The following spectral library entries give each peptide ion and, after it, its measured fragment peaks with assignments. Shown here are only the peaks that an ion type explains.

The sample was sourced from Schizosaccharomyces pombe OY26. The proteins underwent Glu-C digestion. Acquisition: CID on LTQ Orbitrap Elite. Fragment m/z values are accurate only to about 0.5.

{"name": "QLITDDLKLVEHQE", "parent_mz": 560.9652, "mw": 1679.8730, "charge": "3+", "Mz": [242.11, 258.09, 276.09, 337.22, 413.19, 439.32, 441.81, 480.80, 498.45, 506.21, 524.30, 613.55, 641.42, 642.49, 664.11, 668.43, 669.41, 686.27, 694.66, 720.67, 754.40, 755.41, 781.48, 782.51], "RelativeIntensity": [2.5, 4.4, 3.2, 2.2, 4.6, 4.8, 8.1, 10.5, 71.7, 22.6, 5.6, 27.4, 12.1, 2.2, 100.0, 34.1, 9.1, 2.7, 26.6, 48.5, 15.6, 6.3, 9.1, 4.4], "label": ["b2", "y2-H2O", "y2", "b3-H2O", "y3", "b4-NH3", "y7 2+", "y12 3+", "y8 2+", "b13-H2O 3+", "y4-H2O", "y10 2+", "y5", "y5 13C", "y11 2+", "b6-H2O", "b6-H2O 13C", "b6", "b12-H2O 2+", "y12 2+", "y6", "y6 13C", "b7-H2O", "b7-H2O 13C"]}
Estimated confidence: almost certain, 99%